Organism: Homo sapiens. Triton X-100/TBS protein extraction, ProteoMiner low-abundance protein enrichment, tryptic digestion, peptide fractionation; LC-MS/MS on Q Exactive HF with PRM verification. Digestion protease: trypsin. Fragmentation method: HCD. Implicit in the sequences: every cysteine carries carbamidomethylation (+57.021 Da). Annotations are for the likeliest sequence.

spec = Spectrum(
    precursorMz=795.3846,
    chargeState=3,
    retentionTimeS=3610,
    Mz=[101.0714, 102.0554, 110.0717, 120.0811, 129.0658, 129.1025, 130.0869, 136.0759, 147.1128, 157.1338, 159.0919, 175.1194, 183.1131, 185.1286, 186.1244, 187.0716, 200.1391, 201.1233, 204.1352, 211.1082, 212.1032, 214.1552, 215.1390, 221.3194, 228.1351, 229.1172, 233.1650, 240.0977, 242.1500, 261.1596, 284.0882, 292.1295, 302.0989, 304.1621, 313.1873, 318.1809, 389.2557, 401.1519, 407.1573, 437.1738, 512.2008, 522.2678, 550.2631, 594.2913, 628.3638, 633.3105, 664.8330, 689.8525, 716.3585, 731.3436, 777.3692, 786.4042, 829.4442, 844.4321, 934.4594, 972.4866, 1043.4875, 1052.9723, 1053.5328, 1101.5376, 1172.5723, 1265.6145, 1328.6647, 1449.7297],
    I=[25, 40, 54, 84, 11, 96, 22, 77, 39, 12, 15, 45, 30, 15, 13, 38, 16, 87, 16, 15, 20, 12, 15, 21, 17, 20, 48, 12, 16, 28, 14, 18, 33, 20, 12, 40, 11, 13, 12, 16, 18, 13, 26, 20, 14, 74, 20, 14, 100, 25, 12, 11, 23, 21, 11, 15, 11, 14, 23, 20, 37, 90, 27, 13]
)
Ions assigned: 101.0714 Q immonium; 102.0554 a1; 110.0717 H immonium; 136.0759 Y immonium; 175.1194 y1; 201.1233 a2; 211.1082 b2-H2O; 229.1172 b2; 284.0882 int GED-H2O; 302.0989 int GED; 304.1621 y2; 313.1873 int QIA; 407.1573 int DYQ; 512.2008 b5-H2O; 550.2631 int PDSHL; 633.3105 y11++; 689.8525 y12++; 716.3585 y6; 829.4442 y7; 1053.5328 y9; 1265.6145 y11; 1449.7297 y13
Peptide call: EVGEDYQIAIPDSHLPVSEER picked at isotope +1
Assignment confidence: 85%
Mods: none
Molecular formula: C103H159N27O38
Bond coverage: 9 of 20
Protein: Rho guanine nucleotide exchange factor 12 (ARHGEF12, Q9NZN5)
Protein's organism: Homo sapiens
Measured neutral mass: 2383.132 Da (M+1 peak)
Residues whose order the peaks leave open: E1-V2, G3-I8, P11-D12, S13-H14, P16-E19